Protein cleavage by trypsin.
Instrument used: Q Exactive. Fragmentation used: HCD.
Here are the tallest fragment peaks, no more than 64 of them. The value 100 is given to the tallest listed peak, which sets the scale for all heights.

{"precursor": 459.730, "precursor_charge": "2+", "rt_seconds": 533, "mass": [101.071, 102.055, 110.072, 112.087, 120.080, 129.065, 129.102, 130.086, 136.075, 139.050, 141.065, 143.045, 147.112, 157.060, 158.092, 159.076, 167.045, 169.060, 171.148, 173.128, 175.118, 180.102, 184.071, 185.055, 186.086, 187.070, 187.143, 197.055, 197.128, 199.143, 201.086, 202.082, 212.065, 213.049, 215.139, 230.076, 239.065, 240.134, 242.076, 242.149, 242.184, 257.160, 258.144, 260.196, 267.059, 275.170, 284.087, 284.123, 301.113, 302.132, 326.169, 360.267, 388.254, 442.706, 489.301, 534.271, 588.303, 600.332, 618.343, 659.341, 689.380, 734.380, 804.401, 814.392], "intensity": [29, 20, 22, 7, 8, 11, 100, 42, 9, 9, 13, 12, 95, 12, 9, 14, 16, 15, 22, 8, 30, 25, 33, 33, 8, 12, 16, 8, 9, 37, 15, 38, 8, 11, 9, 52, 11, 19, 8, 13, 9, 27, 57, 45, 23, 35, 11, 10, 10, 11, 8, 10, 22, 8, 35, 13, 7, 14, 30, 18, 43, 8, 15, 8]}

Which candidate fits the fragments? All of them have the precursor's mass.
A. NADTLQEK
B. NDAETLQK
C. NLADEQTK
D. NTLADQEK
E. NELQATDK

B, namely NDAETLQK. The b and y ions that match come to 5 for A, 9 for B, 2 for C, 2 for D and 2 for E.

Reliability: 99%
Assigned peaks:
129.102 → y1-H2O
147.112 → y1
258.144 → y2-NH3
230.076 → b2
689.380 → y6
130.086 → y1-NH3
202.082 → a2
489.301 → y4
275.170 → y2
618.343 → y5
101.071 → Q immonium
257.160 → y2-H2O
388.254 → y3
102.055 → E immonium
804.401 → y7
600.332 → y5-H2O
302.132 → int(AET)
284.087 → b3-NH3
213.049 → b2-NH3
301.113 → b3
284.123 → int(AET-H2O)
212.065 → b2-H2O